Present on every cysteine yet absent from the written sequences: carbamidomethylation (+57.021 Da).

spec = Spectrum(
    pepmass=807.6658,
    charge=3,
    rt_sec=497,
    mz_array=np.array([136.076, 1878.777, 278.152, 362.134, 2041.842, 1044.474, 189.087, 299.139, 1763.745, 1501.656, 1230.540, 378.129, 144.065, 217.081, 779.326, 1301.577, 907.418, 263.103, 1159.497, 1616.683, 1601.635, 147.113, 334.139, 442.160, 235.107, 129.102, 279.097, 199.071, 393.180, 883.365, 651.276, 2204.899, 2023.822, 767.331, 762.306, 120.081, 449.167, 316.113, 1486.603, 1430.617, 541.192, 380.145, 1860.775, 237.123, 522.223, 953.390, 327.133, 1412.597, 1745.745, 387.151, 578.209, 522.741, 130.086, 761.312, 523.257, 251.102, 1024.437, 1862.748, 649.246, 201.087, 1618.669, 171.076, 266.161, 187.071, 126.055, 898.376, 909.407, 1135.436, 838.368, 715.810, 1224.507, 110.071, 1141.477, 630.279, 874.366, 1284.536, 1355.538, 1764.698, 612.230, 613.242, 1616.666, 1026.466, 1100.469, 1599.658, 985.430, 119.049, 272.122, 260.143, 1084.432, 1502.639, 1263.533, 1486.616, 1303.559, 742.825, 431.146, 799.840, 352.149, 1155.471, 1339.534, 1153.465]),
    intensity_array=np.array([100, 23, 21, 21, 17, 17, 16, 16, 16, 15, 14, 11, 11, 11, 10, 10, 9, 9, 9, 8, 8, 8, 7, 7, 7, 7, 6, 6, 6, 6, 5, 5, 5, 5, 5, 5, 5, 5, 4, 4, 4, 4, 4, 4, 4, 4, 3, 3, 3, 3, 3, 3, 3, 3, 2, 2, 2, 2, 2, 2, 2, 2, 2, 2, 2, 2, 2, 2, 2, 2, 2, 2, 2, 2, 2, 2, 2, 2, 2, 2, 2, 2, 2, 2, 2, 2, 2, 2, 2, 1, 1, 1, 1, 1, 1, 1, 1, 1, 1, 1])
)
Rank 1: DTYYDFDAEAADHKQEEDMK (confidence 0.99)
Modifications: none; Theoretical neutral mass: 2419.9751 Da; Error: +0.2 ppm; Cleavages seen: 17 of 19
Marked peaks: 110.071 (imm. H) | 120.081 (imm. F) | 129.102 (y1-H2O) | 130.086 (y1-NH3) | 136.076 (imm. Y) | 147.113 (y1) | 187.071 (int DA) | 189.087 (a2) | 199.071 (b2-H2O) | 201.087 (int AE) | 217.081 (b2) | 235.107 (int DF-CO) | 251.102 (int YD-CO) | 260.143 (y2-H2O) | 263.103 (int DF) | 266.161 (int HK) | 272.122 (int AEA) | 278.152 (y2) | 279.097 (int YD) | 299.139 (int YY-CO) | 316.113 (int DAE) | 327.133 (int YY) | 334.139 (int FDA) | 352.149 (a3) | 362.134 (b3-H2O) | 378.129 (int DFD) | 380.145 (b3) | 387.151 (int QEE) | 393.180 (y3) | 442.160 (int YYD) | 449.167 (int DFDA) | 522.223 (y4) | 522.741 (y8++) | 541.192 (int YDFD) | 715.810 (y12++) | 742.825 (y13-NH3++) | 761.312 (y6-H2O) | 779.326 (y6) | 799.840 (y14-H2O++) | 907.418 (y7) | 1026.466 (y8-H2O) | 1044.474 (y8) | 1159.497 (y9) | 1230.540 (y10) | 1301.577 (y11) | 1412.597 (y12-H2O) | 1430.617 (y12) | 1501.656 (y13) | 1599.658 (y14-NH3) | 1616.683 (y14) | 1745.745 (y15-H2O) | 1763.745 (y15) | 1860.775 (y16-H2O) | 1878.777 (y16) | 2023.822 (y17-H2O) | 2041.842 (y17) | 2204.899 (y18)

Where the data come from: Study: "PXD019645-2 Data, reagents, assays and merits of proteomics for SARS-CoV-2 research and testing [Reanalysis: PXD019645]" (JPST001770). The study provides deep-scale proteomes of cell lines used in SARS-CoV-2 research (Calu-3, Caco-2, ACE2-transfected A549 and Vero E6) and follows proteome changes in Vero E6 cells on viral infection. It also builds spectral libraries for DIA and PRM assays of SARS-CoV-2 proteins. Enzyme: trypsin. Acquisition instrument: Orbitrap Fusion Lumos.